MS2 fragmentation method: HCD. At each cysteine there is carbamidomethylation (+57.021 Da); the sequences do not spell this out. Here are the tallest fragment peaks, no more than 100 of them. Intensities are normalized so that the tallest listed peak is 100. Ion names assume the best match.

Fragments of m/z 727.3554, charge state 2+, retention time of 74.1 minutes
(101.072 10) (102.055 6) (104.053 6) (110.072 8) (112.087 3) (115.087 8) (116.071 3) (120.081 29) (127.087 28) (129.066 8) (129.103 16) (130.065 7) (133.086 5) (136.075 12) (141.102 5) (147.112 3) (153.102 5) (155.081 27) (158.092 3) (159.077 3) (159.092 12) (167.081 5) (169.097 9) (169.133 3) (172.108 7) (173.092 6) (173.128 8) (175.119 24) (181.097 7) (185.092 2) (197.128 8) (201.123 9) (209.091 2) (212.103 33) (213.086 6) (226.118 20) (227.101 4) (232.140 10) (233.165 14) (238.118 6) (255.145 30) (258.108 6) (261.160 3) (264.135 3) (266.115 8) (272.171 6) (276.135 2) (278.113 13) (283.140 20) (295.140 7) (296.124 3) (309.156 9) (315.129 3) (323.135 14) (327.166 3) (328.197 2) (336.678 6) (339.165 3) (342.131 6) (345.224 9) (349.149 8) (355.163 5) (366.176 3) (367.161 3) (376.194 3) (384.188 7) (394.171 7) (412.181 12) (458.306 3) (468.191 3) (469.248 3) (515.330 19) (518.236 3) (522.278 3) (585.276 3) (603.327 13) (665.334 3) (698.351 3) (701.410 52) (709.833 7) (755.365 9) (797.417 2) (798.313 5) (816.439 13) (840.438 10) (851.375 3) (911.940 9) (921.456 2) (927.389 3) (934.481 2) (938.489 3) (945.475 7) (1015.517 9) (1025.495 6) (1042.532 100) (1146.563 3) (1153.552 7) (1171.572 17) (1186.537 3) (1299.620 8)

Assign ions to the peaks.
- 175.119: y1
- 232.140: y2
- 345.224: y3
- 458.306: y4
- 515.330: y5
- 701.410: y6
- 816.439: y7
- 945.475: y8
- 1042.532: y9
- 1171.572: y10
- 155.081: b2
- 212.103: b3
- 283.140: b4
- 412.181: b5
- 158.092: y1-NH3
- 328.197: y3-NH3
- 1025.495: y9-NH3
- 394.171: b5-H2O
- 127.087: a2
- 255.145: a4
- 384.188: a5
- 101.072: int GA-CO
- 129.066: int GA
- 209.091: int EP-H2O
- 226.118: int PGA
- 227.101: int EP
- 258.108: int GAE
- 342.131: int PED
- 355.163: int PGAE
- 102.055: immonium E
- 112.087: immonium R-NH3
- 159.092: immonium W

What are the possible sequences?
GPGAEPEDWGILGR
ID confidence: 0.99
Next best: none found

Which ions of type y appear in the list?
y1, y2, y3, y4, y5, y6, y7, y8, y9 and y10.

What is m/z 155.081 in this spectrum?
That peak, m/z 155.081, is b2: the first 2 residues (GP), charge 1+.

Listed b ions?
b2, b3, b4 and b5.